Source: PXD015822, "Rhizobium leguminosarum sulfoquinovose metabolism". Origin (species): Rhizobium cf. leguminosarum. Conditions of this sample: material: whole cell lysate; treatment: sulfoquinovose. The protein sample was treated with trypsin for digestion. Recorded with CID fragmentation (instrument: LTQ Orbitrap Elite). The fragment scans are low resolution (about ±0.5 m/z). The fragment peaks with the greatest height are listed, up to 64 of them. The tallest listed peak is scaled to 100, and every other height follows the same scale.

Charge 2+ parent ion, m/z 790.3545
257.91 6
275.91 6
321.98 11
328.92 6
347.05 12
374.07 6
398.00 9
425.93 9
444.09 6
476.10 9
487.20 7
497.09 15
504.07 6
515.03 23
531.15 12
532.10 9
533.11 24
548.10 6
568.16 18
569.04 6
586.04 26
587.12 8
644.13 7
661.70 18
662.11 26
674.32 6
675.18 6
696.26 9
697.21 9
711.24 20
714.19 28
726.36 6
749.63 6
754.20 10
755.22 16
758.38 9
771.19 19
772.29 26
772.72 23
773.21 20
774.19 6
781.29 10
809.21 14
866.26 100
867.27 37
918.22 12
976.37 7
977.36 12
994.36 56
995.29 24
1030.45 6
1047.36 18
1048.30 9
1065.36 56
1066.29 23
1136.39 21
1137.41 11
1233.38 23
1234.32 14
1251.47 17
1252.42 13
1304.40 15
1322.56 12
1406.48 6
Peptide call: SAVADAAQGM[Oxidation]EGEATR
P(correct): 99%
Other candidates: none in contention
Modified residues: oxidation on M10; Molecular formula: C61H102N20O27S; Monoisotopic mass: 1578.6944 Da; Mass error: +0.0 ppm; Intensity explained: 76%; Precursor neutral mass: 1578.694 Da
Fragment annotation:
  275.91 y2
  347.05 y3
  444.09 b5
  476.10 y4
  487.20 a6
  497.09 b6-H2O
  515.03 b6
  533.11 y5
  568.16 b7-H2O
  569.04 b7-H2O iso1
  586.04 b7
  587.12 b7 iso1
  644.13 y6-H2O
  661.70 y13++
  662.11 y6
  696.26 b8-H2O
  711.24 y14++
  714.19 b8
  754.20 b9-NH3
  771.19 b9
  781.29 prec-H2O++
  809.21 y7
  866.26 y8
  867.27 y8 iso1
  918.22 b10
  976.37 y9-H2O
  994.36 y9
  995.29 y9 iso1
  1047.36 b11
  1065.36 y10
  1066.29 y10 iso1
  1136.39 y11
  1137.41 y11 iso1
  1233.38 b13
  1234.32 b13 iso1
  1251.47 y12
  1252.42 y12 iso1
  1304.40 b14
  1322.56 y13